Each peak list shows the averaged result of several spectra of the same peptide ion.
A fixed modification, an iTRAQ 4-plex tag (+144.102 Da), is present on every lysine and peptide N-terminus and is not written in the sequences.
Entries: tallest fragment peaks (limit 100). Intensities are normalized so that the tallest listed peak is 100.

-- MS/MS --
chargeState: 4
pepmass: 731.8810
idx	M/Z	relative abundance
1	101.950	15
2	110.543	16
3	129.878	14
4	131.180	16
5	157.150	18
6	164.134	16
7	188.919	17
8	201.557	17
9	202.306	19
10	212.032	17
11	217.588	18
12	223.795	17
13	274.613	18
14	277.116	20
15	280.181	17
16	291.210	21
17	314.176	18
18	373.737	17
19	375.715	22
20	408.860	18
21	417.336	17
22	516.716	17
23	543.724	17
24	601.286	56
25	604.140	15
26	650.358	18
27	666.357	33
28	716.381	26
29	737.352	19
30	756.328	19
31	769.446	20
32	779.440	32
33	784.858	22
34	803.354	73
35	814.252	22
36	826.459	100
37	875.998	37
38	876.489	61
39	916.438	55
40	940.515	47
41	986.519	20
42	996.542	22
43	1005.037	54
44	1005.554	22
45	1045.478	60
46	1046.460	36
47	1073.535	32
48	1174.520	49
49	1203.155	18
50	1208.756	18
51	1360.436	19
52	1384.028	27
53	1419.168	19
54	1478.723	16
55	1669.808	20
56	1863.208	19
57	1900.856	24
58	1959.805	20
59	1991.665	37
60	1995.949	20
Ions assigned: y1 = 291.210, y4 = 666.357, y5 = 779.440, y12++ = 826.459, y13++ = 875.998, y14++ = 940.515, y15++ = 1005.037, b6 = 803.354, b7 = 916.438, b8 = 1045.478, b9 = 1174.520, b17++ = 1073.535, y13++ iso1 = 876.489, y15++ iso1 = 1005.554
Candidate: GLEEDDLEEVDDLKGSILDM[Oxidation]LK
Confidence in the match: probable
Not ruled out: none
PTMs: oxidation on M20
Monoisotopic mass: 2923.4949 Da
Explained intensity: 42%
Bond coverage: 8 of 21
Order not shown by the fragments: G1-D6, D11-I17, D19-L21

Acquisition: Material from Plasmodium falciparum was analysed. Fragmentation type: HCD.